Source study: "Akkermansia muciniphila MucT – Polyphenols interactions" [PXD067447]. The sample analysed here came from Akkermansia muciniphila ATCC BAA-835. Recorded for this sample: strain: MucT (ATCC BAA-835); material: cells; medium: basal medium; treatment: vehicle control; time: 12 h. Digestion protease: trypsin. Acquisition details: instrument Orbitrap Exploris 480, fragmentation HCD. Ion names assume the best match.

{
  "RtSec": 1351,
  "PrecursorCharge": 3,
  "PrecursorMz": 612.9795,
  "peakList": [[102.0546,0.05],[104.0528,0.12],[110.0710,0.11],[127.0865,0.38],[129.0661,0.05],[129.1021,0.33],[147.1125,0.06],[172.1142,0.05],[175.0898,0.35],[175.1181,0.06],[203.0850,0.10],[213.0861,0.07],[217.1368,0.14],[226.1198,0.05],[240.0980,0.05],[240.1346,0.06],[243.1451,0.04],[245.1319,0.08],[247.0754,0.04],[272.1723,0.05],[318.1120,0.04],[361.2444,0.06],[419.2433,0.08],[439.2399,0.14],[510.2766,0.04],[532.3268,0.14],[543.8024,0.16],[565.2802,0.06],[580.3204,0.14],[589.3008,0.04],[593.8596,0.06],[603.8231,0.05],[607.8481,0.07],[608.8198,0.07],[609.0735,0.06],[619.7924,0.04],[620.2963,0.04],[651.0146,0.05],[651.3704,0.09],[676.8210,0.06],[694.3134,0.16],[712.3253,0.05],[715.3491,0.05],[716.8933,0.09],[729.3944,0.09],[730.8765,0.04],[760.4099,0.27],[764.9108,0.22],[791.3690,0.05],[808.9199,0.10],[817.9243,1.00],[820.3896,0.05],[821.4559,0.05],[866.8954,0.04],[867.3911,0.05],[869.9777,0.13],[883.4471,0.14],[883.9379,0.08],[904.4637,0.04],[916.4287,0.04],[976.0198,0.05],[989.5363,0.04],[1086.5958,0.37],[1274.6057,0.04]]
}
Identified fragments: 147.11 [y1] | 361.24 [y3] | 593.86 [y10²⁺] | 651.37 [y11²⁺] | 716.89 [y12²⁺] | 760.41 [y13²⁺] | 817.92 [y14²⁺] | 883.45 [y15²⁺] | 589.30 [y15³⁺] | 203.09 [b2] | 318.11 [b3] | 129.10 [y1-H2O] | 808.92 [y14-H2O²⁺] | 175.09 [a2] | 102.05 [Imm-E] | 104.05 [Imm-M]
Candidate: AMDSMDLEREKGITIK (confidence 99%)
Mods: none; Elemental formula: C76H133N21O27S2; Calculated mass: 1835.9121 Da; Matched intensity: 41%; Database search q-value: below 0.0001; Taxon: Akkermansia muciniphila; Order not shown by the fragments: L7-I13, T14-I15
Likely also present: EQNKPDPLANEKPAEEKLLMR (4+), giving 175.12 [y1] | 419.24 [y3] | 532.33 [y4] | 712.33 [b6] | 1086.60 [y9]